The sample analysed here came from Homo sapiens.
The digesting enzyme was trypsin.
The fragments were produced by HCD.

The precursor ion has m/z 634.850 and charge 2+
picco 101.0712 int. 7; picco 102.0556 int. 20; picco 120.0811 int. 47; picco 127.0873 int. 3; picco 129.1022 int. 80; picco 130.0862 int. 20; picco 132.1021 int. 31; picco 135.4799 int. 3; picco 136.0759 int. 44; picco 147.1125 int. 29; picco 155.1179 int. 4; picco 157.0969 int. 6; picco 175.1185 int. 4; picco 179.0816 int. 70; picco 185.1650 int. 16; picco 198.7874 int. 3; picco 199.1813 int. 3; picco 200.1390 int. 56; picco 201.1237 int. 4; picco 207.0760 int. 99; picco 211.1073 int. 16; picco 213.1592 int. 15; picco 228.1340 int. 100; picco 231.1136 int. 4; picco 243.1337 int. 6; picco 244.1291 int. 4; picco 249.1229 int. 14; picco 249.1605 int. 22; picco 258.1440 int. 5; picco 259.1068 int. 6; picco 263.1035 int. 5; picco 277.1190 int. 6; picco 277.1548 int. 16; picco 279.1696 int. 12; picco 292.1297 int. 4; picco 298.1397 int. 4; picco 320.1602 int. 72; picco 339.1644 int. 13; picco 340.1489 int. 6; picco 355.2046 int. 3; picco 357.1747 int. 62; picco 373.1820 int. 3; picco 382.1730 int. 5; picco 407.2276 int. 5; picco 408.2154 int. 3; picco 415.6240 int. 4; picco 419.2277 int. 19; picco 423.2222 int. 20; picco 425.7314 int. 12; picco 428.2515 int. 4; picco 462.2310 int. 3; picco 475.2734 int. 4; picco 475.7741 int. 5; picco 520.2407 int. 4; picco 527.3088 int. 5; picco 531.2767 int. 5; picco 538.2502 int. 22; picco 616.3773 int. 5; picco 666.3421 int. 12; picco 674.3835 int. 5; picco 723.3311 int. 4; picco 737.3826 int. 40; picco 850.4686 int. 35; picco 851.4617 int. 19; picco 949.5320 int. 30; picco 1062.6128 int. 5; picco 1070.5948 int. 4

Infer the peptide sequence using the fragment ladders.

The precursor ion (m/z 634.850, charge 2+) has a neutral mass of 1267.685 Da.

In the y series, reading runs from the C-terminus and begins at water plus a proton (19.018):
y1 147.1125: +128.0947 = K
y3 423.2222: +276.1097 = a gap that fits E + F (order open)
y4 538.2502: +115.0280 = D
y5 666.3421: +128.0919 = K
y6 737.3826: +71.0405 = A
y7 850.4686: +113.0860 = L/I
y8 949.5320: +99.0634 = V
y9 1062.6128: +113.0808 = L/I
Intact peptide (MH+) less the final y ion: 206.08 = Y with the terminal +43.01

b ions, from the N-terminus, starting at a proton (1.007):
b1 207.0760: +206.0687 = Y with the terminal +43.01
b2 320.1602: +113.0842 = L/I
b3 419.2277: +99.0675 = V

Reading, N- to C-terminus: (+43.01)-YLVLAKD<gap 276.1097>K (unresolved stretches are given as masses). L is written for L/I.

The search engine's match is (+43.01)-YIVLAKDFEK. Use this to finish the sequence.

276.1097 = FE (calculated 276.111)
The whole peptide comes to 1267.681 Da, against 1267.685 measured.

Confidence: firm
Fragment assignments:
147.1125  y1
423.2222  y3
538.2502  y4
666.3421  y5
737.3826  y6
850.4686  y7
425.7314  y7++
949.5320  y8
475.2734  y8++
1062.6128  y9
207.0760  b1
320.1602  b2
419.2277  b3
129.1022  y1-H2O
130.0862  y1-NH3
258.1440  y2-H2O
520.2407  y4-H2O
179.0816  a1
185.1650  internal-IV-CO
200.1390  internal-AK
213.1592  internal-IV
244.1291  internal-KD
249.1229  internal-FE-CO
259.1068  internal-FE-H2O
263.1035  internal-DF
277.1190  internal-FE
428.2515  internal-LAKD
462.2310  internal-AKDF
102.0556  imm(E)
120.0811  imm(F)
136.0759  imm(Y)